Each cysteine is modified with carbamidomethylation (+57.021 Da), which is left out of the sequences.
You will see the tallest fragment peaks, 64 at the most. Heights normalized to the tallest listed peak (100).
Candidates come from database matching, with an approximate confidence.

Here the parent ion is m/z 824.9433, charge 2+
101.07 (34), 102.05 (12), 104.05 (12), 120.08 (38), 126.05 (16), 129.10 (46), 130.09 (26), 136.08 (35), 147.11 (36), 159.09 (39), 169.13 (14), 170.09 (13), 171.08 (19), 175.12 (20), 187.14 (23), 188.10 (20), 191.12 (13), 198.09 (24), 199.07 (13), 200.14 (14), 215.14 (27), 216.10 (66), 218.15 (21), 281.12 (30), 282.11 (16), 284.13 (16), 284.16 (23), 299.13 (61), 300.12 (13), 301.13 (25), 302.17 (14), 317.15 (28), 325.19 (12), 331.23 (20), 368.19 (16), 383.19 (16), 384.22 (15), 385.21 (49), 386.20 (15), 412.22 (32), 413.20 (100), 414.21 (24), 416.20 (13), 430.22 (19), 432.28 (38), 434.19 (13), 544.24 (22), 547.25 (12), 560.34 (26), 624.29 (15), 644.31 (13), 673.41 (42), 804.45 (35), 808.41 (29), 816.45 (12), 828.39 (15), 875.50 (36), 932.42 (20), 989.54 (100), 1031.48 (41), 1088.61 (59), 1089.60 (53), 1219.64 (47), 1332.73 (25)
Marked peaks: y1 147.11 | y2 218.15 | y3 331.23 | y4 432.28 | y5 560.34 | y6 673.41 | y7 804.45 | y8 875.50 | y9 989.54 | y10 1088.61 | y11 1219.64 | y12 1332.73 | b2 216.10 | b3 317.15 | b4 430.22 | y1-H2O 129.10 | y1-NH3 130.09 | y2-H2O 200.14 | b2-H2O 198.09 | b2-NH3 199.07 | b3-H2O 299.13 | b3-NH3 300.12 | b4-H2O 412.22 | b4-NH3 413.20 | b5-NH3 544.24 | b8-NH3 828.39 | a1 101.07 | a2 188.10 | int TL-CO 187.14 | int TL 215.14 | int STL-H2O 284.16 | int STL 302.17 | int MVNA 416.20 | imm M 104.05
Proposed peptides:
- QSTLMVNAMLQTLAK | 0.99
Calculated monoisotopic mass: 1647.8688 Da; Share of listed intensity explained: 63%; Bonds covered: 13 of 14; Neutral mass: 1647.872 Da; Order taken from the database: Q1-S2

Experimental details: The proteins were cleaved with trypsin. MS instrument: Q Exactive HF-X.